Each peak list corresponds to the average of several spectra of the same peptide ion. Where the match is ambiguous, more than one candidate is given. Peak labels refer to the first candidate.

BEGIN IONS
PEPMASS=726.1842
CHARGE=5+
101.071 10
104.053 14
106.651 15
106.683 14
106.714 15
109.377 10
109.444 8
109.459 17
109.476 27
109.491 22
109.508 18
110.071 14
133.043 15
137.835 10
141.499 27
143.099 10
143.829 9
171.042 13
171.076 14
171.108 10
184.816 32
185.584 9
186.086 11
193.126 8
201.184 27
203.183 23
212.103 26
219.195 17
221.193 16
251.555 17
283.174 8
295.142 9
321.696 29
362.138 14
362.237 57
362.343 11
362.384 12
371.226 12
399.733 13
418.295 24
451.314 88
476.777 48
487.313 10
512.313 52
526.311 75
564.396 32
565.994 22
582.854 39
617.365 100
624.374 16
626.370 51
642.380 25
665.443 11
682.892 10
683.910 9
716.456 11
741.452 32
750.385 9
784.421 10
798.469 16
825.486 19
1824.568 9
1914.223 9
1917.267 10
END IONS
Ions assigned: 451.314 y1 | 564.396 y2 | 665.443 y3 | 825.486 y4 | 418.295 b1 | 642.380 b3 | 321.696 b3++ | 741.452 b4 | 371.226 b4++ | 798.469 b5 | 399.733 b5++ | 476.777 b7++ | 526.311 b8++ | 582.854 b9++ | 626.370 b10++ | 784.421 b13++ | 487.313 b2-H2O | 624.374 b3-H2O | 617.365 b10-H2O++ | 682.892 b11-H2O++ | 186.086 internal-AN | 212.103 internal-PN | 295.142 internal-FF | 101.071 imm Q | 104.053 imm M | 110.071 imm H | 133.043 imm C(cam)
Suggested sequence: (+304.21)-LSHVGPGVLSMANAGPNTN(+0.98)GSQFFIC(+57.02)TIK(+304.21) (likely); or (+304.21)-LSHVGPGVLSMANAGPN(+0.98)TNGSQFFIC(+57.02)TIK(+304.21) (unlikely); or (+304.21)-LSHVGPGVLSMANAGPNTNGSQ(+0.98)FFIC(+57.02)TIK(+304.21) (unlikely)
The fragments leave the site open.
Protein match: Photosynthetic NDH subunit of lumenal location 5, chloroplastic (PNSL5, Q9ASS6) | Position in protein: 179-207

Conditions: Derived from Arabidopsis thaliana. Frag. method: HCD.